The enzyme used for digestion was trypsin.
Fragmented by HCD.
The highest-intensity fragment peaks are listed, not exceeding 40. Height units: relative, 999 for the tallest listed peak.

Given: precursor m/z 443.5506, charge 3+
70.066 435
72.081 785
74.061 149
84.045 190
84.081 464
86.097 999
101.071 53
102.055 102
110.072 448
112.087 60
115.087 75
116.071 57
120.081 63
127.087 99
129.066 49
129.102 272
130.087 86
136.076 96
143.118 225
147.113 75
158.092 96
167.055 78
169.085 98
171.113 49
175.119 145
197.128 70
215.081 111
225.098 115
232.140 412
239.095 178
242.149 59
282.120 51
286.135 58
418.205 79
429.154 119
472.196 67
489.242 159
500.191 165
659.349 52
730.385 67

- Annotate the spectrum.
  175.119 y1 | 232.140 y2 | 418.205 y4 | 489.242 y5 | 659.349 y7 | 730.385 y8 | 225.098 b2 | 282.120 b3 | 429.154 b4 | 215.081 b4^2 | 500.191 b5 | 158.092 y1-NH3 | 472.196 a5 | 101.071 internal AG-CO | 129.066 internal AG | 143.118 internal AV-CO | 171.113 internal AV | 242.149 internal AVA | 72.081 imm(V) | 86.097 imm(L/I) | 110.072 imm(H) | 112.087 imm(R-NH3)

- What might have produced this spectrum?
  HSGM[+15.9949]AVAGLAADGR
Posterior probability: 99%

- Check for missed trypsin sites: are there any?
  None were missed.

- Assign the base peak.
  The signal at m/z 86.097 corresponds to imm(L/I), namely the immonium ion of leucine or isoleucine.

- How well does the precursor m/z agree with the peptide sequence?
  Referenced to the computed m/z of 443.5507, the error is -0.2 ppm.

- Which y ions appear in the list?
  y1, y2, y4, y5, y7 and y8.